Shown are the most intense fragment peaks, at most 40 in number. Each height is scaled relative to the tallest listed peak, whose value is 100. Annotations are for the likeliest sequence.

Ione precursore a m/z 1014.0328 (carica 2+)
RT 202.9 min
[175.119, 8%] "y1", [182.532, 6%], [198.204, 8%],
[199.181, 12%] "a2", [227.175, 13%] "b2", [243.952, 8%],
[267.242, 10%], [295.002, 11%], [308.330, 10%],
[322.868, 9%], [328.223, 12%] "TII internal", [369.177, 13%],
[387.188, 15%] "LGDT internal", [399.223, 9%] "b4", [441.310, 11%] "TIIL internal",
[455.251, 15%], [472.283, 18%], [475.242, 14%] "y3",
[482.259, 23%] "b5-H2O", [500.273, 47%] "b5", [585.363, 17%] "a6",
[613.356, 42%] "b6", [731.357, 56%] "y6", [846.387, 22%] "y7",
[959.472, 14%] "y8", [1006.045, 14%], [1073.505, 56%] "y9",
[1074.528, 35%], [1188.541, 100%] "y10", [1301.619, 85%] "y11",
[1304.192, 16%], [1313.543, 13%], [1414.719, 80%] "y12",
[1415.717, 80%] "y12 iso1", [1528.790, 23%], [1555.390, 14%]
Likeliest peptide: LLGDTIILDNLDAANHYR [0.99]
Modifications: none; Theoretical neutral mass: 2026.0484 Da; Bonds covered: 12 of 17; Source protein: Structural maintenance of chromosomes flexible hinge domain-containing protein 1 (SMCHD1, A6NHR9); Species: Homo sapiens; Measured neutral mass: 2026.051 Da; Stretches of unproven order: G3-D4, A13-N15, H16-Y17

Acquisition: Sampled organism(s): Homo sapiens. The technique used to fragment the peptides was HCD.